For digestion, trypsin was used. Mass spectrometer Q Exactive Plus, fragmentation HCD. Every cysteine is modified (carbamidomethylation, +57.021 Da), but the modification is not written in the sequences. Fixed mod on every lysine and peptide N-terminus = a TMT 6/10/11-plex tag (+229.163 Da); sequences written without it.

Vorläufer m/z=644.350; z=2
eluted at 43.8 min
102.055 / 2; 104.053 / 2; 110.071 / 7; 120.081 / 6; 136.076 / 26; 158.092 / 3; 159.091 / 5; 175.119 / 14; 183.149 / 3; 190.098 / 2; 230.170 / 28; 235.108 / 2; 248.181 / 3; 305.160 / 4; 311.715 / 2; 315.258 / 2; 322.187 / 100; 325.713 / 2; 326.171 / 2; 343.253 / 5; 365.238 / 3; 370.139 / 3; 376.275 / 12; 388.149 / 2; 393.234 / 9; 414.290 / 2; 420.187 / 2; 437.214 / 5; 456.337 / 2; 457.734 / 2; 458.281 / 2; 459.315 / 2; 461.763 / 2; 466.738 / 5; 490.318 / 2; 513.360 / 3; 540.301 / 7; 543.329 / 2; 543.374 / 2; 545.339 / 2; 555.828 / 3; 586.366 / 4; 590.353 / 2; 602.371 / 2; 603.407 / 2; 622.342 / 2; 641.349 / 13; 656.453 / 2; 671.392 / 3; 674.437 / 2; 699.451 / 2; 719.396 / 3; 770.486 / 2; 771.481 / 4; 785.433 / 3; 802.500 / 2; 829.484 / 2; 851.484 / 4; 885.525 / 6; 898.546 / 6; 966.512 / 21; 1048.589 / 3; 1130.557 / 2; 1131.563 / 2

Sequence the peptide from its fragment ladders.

Precursor: m/z 644.350; charge: 2+; neutral mass: 1286.685 Da.

y ladder (C-terminus first), start = water + proton (19.018):
y1 175.119: +156.101 = R
y2 322.187: +147.068 = F
y3 437.214: +115.027 = tentatively D
Final y -> MH+: 850.48 = an unassigned stretch

b series, read from the N-terminus, beginning at a proton (1.007):
b1 393.234: +392.227 = Y with the terminal +229.16
b2 540.301: +147.067 = F
b3 641.349: +101.048 = T
b5 851.484: +210.135 = a gap that could be L/I + P
b6 966.512: +115.028 = tentatively D
MH+ - H2O - last b ion: 303.17 = a gap that could be F + R

Combined: YFT{210.135}{115.028}FR. These steps give only the mass of each gap.

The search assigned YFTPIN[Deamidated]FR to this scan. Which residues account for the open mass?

PI weighs 210.137, for the gap of 210.135.
N[Deamidated] weighs 115.027, for the gap of 115.028.
Its calculated mass is 1286.686 Da, and the precursor gives 1286.685.

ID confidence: confident
Assignments:
y1: 175.119
y2: 322.187
y3: 437.214
b1: 393.234
b2: 540.301
b3: 641.349
b5: 851.484
b6: 966.512
y1-17: 158.092
y2-17: 305.160
y3-17: 420.187
a1: 365.238
internal PIN[Deamidated]: 326.171
F immonium: 120.081
Y immonium: 136.076
cleaved tag: 230.170